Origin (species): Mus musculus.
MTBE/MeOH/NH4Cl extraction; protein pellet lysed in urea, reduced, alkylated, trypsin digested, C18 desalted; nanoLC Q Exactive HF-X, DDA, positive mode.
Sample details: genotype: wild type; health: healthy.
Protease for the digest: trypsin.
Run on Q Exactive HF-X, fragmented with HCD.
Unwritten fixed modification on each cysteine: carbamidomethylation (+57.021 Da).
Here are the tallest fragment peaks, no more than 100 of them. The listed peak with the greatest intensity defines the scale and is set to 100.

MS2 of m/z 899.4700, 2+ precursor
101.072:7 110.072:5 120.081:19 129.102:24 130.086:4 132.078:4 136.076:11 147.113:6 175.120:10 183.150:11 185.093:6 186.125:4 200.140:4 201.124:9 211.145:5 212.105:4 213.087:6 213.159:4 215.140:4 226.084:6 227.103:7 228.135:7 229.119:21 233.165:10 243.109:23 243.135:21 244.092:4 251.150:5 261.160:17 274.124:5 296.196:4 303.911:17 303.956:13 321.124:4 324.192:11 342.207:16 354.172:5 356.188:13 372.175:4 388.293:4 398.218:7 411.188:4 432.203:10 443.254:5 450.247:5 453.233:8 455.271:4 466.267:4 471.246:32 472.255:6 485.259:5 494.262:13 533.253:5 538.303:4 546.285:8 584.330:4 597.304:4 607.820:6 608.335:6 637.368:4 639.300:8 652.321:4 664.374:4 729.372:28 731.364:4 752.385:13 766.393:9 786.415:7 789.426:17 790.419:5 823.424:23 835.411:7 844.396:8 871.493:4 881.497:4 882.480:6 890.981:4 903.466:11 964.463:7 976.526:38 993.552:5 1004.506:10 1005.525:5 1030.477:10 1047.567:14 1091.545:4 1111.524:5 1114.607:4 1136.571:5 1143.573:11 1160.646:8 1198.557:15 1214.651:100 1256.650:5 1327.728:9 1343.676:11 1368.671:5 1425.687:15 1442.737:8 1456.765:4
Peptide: NQIVSLLWDPVTPCR
Confidence: confident, 99%
Could also be: -
Molecular formula: C80H128N22O23S
Precursor mass error: +0.6 ppm
Share of listed intensity explained: 16%
Protein match: Elongator complex protein 1 (Elp1, Q7TT37)
Position in protein: 344-358
Protein's organism: Mus musculus
Precursor neutral mass: 1796.925 Da
Assigned peaks: {"y1": 175.120, "y3": 432.203, "y4": 533.253, "y6": 729.372, "y7": 844.396, "y8": 1030.477, "y9": 1143.573, "y10": 1256.650, "y11": 1343.676, "y12": 1442.737, "b2": 243.109, "b3": 356.188, "b2-NH3": 226.084, "b6-H2O": 637.368, "Imm-Q": 101.072}
Further peaks fit a co-eluting peptide: EVIELPLTNPELFQR/2 at m/z 899.50, with b2 229.119, y3 450.247, b4 471.246, b5 584.330, y6 789.426, y7 903.466, y10 1214.651